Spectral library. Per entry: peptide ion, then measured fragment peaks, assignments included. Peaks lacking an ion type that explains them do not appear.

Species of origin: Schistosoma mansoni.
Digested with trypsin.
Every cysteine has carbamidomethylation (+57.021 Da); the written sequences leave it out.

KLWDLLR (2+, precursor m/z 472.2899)
- 84.081/100.0 (immonium K-NH3)
- 86.097/43.6 (immonium L/I)
- 101.108/6.5 (a1)
- 175.118/28.6 (y1)
- 214.191/2.7 (a2)
- 224.175/4.6 (b2-H2O)
- 225.160/2.1 (b2-NH3)
- 242.186/3.2 (b2)
- 271.176/5.6 (y2-NH3)
- 288.202/2.9 (y2)
- 384.260/2.0 (y3-NH3)
- 401.286/27.9 (y3)
- 415.197/10.9 (int. LWD)
- 499.288/2.1 (y4-NH3)
- 516.314/13.5 (y4)
- 685.366/4.6 (y5-NH3)
- 702.392/49.6 (y5)
- 815.475/29.8 (y6)
Estimated probability: 99%

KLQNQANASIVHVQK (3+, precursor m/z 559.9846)
- 129.102/100.0 (y1-H2O)
- 130.086/33.2 (y1-NH3)
- 147.113/52.1 (y1)
- 258.144/21.7 (y2-NH3)
- 275.171/18.4 (y2)
- 336.202/24.6 (int. VHV)
- 350.218/19.5 (int. IVH)
- 370.245/18.3 (b3)
- 371.167/15.0 (int. QNQ)
- 374.239/35.8 (y3)
- 437.252/17.2 (int. SIVH)
- 467.262/14.7 (b4-NH3)
- 511.300/53.7 (y4)
- 595.318/18.3 (b5-NH3)
- 610.365/43.1 (y5)
- 612.347/27.5 (b5)
- 683.387/17.9 (b6)
- 723.453/18.5 (y6)
- 797.426/14.3 (b7)
- 810.484/38.2 (y7)
- 868.456/15.6 (b8)
Estimated probability: 99%